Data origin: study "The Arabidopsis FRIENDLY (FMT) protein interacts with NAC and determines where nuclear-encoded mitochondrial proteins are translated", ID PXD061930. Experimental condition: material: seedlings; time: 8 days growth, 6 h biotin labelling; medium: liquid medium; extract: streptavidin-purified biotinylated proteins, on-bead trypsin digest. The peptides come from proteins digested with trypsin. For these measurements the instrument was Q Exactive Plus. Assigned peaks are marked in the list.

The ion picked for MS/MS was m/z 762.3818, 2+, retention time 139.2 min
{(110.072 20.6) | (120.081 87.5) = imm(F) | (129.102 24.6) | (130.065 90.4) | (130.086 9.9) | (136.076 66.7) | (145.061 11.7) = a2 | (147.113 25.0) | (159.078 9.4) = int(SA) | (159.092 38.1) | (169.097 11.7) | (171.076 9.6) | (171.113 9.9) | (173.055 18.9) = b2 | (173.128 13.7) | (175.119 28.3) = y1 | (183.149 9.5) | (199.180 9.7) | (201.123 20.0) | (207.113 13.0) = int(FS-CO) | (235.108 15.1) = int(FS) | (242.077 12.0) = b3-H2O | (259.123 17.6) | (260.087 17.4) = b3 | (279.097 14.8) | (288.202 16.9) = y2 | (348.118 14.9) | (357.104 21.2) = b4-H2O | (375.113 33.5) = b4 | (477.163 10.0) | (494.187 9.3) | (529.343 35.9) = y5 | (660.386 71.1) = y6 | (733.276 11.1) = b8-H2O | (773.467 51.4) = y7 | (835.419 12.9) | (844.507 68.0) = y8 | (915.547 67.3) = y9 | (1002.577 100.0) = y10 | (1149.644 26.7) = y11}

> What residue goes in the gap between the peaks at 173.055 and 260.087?
A difference of 87.032 is observed; it matches serine (S), residue mass 87.032.

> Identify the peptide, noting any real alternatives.
1. DGSDFSAAIMGALLR (prob. 99%)